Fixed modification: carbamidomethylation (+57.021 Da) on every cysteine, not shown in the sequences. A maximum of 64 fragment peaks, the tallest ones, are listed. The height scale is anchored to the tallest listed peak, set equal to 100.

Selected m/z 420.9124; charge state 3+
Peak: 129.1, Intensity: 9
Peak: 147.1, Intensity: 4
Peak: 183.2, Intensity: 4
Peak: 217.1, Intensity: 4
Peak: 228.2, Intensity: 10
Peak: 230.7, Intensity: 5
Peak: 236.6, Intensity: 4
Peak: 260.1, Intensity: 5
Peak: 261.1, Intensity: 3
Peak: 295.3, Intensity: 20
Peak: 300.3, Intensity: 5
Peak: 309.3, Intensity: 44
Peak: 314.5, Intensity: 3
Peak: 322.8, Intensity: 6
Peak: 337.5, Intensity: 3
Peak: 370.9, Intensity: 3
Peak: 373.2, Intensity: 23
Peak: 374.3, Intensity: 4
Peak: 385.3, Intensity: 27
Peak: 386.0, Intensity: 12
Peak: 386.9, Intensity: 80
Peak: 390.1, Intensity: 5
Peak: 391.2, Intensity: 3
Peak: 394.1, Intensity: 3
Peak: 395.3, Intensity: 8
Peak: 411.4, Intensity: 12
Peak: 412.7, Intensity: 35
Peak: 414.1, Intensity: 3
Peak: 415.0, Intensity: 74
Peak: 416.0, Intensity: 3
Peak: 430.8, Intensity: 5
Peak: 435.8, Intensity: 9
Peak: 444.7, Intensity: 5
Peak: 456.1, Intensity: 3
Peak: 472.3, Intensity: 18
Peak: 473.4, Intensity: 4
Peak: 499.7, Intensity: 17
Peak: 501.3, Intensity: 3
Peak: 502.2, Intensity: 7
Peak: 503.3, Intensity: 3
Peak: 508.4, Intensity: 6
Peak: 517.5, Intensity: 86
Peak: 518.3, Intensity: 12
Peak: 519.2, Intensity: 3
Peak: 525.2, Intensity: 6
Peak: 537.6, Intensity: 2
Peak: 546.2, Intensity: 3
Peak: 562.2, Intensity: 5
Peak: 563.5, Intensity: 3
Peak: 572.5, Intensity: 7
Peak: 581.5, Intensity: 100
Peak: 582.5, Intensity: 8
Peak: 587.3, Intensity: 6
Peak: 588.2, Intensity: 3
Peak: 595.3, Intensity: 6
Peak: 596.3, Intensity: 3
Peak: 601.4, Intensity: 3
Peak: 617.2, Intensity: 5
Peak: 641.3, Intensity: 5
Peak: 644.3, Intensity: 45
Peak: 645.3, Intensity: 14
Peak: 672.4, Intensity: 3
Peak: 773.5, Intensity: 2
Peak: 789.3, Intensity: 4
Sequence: VKYPEGDVLLK, probability 99%
Modifications: none
Theoretical neutral mass: 1259.7125 Da
Precursor mass error: +2.2 ppm
Intensity explained: 58%
Cleavages seen: 9 of 10
Residues whose order the peaks leave open: Y3-P4
Explained peaks:
  581.5 y10++
  517.5 y9++
  415.0 precursor-H2O+++
  644.3 y6
  309.3 b5++
  373.2 y3
  472.3 y4
  645.3 y6 isotope
  228.2 b2
  129.1 y1-H2O
  435.8 y8++ or b8-H2O++
  395.3 b7++
  322.8 y6++
  587.3 y5
  260.1 y2
  617.2 b5
  444.7 b8++
  147.1 y1
  789.3 b7
  473.4 y4 isotope
  501.3 b9++
  588.2 y5 isotope
  773.5 y7

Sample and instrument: Sample source (organism): Eubacterium limosum. Experimental condition: strain: ATCC 8486; genome: CP019962.1; material: cells; treatment: gamma-butyrobetaine as growth substrate; dose: 50 mM; medium: defined anaerobic low salt medium. Proteins were digested with trypsin. The data come from Orbitrap Fusion. The fragment scans are low resolution (about ±0.5 m/z).